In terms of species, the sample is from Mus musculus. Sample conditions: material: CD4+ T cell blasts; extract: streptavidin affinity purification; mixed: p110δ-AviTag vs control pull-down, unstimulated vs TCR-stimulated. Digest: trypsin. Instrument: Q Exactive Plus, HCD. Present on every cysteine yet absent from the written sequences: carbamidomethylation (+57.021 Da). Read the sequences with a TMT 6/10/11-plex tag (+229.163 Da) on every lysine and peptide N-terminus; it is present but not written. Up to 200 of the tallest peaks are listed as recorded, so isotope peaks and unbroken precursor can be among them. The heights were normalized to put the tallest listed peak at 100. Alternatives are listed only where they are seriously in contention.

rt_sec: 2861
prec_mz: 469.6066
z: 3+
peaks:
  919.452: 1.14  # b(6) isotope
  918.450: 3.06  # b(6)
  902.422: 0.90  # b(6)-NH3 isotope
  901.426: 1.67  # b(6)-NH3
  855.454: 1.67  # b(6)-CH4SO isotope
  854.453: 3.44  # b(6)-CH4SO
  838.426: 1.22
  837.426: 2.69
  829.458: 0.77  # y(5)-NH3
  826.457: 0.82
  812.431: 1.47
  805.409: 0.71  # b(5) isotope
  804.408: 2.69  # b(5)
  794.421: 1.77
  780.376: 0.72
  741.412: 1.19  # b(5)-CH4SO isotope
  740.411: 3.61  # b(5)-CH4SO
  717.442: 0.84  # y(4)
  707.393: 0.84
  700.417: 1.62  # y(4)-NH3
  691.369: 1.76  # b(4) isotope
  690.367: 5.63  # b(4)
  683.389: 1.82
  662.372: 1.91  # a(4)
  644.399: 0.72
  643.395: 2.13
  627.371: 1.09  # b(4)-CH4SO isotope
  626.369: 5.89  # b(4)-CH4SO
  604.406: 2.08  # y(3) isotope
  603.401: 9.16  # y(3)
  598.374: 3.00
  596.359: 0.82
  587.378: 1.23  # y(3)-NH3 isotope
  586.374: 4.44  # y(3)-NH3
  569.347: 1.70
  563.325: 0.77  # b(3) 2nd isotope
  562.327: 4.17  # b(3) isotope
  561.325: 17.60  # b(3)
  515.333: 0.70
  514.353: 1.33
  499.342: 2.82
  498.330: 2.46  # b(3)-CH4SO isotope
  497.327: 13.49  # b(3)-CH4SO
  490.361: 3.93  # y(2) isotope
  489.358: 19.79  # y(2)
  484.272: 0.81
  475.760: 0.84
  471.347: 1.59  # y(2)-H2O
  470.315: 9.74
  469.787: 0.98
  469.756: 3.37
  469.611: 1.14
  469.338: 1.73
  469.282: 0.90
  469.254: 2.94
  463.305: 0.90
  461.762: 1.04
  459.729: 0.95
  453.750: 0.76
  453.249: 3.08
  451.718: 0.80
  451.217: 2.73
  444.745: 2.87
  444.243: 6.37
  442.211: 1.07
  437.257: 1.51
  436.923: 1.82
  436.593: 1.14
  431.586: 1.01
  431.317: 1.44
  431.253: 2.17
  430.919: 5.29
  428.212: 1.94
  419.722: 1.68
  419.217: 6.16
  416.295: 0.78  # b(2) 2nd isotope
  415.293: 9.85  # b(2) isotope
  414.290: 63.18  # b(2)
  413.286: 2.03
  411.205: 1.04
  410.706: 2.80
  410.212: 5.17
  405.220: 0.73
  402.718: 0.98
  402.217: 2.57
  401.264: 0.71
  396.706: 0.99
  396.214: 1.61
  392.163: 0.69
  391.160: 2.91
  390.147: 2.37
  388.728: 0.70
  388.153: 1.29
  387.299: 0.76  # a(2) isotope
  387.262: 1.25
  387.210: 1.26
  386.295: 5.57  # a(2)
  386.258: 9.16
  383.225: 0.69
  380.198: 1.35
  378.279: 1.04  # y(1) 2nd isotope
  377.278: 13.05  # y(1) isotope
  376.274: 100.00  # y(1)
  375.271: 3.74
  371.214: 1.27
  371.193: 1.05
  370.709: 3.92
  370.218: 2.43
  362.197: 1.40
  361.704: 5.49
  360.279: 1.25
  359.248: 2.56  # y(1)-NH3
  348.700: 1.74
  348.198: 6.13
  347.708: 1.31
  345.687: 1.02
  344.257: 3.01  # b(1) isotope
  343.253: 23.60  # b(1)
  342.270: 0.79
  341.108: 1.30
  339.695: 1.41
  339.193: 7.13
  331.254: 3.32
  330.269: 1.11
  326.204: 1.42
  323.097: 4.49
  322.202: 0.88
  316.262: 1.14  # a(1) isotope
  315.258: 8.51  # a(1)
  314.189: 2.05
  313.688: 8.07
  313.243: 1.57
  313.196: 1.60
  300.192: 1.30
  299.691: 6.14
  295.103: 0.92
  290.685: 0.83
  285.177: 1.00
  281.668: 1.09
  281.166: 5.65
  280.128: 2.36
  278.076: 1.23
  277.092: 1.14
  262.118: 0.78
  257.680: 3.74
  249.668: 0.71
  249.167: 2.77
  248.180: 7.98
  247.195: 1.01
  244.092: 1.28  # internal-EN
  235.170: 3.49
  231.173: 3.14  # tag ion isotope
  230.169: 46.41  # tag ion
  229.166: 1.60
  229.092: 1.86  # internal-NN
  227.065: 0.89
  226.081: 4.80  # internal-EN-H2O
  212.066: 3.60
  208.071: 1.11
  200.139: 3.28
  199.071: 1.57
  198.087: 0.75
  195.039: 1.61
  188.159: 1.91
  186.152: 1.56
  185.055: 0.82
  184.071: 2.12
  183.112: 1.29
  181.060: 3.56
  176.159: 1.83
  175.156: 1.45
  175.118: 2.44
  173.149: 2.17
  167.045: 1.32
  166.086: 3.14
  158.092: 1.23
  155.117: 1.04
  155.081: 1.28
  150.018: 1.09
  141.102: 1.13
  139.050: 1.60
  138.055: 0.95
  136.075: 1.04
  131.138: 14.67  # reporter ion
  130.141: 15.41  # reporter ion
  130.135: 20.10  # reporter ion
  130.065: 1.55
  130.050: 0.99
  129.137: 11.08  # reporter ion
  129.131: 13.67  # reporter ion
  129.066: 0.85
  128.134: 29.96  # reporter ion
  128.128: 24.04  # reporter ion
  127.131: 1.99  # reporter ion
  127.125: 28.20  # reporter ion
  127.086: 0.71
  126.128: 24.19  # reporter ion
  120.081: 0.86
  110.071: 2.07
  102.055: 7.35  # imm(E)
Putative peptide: LAM[Oxidation]ENNIK - 0.99
Molecular formula: C55[13C]8H109N13[15N]2O18S; Mass error: -1.8 ppm; Cleavages seen: 7 of 7; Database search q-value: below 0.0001; From protein: Lipoamide acyltransferase component of branched-chain alpha-keto acid dehydrogenase complex, mitochondrial (Dbt, P53395); Protein positions: 180-187; Organism: Mus musculus; Precursor neutral mass: 1405.798 Da; Residues the ladder does not order: none